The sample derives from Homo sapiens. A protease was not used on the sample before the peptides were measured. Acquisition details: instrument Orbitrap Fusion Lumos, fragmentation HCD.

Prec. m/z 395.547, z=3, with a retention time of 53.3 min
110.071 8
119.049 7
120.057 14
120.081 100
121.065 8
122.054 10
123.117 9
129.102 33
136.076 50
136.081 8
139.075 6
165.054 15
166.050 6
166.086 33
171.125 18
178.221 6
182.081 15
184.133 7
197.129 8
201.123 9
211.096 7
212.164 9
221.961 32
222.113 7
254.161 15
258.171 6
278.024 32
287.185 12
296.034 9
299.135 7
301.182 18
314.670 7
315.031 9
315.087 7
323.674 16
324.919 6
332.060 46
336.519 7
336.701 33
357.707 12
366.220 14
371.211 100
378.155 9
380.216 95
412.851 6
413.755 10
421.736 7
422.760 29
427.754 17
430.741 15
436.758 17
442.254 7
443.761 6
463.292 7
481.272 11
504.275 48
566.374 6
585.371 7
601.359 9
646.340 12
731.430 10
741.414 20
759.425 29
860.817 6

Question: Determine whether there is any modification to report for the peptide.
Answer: Yes, specifically oxidation on M9.

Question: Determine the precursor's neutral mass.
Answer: 1183.619 Da, where the mass equals 3 times (m/z − 1.00728).

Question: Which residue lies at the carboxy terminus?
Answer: Phenylalanine [F].

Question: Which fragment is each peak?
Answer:
166.09	y1 +F
601.36	b5
301.18	b5++
336.70	b6++ +A
759.43	b7 +S
380.22	b7++
436.76	b8++ +I
741.41	b7-H2O
371.21	b7-H2O++
427.75	b8-H2O++
731.43	a7
201.12	int SI
254.16	int PR
646.34	int PRPHAS
110.07	Imm-H
120.08	Imm-F

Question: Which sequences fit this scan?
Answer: LPRPHASIM[+15.9949]F (98%)

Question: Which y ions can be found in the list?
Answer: y1.

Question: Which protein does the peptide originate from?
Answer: ATP-dependent RNA helicase A (DHX9, Q08211), residues 479 to 488.

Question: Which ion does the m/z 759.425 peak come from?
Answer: What appears at m/z 759.425 is b7, namely the first 7 residues (LPRPHAS), charge 1+.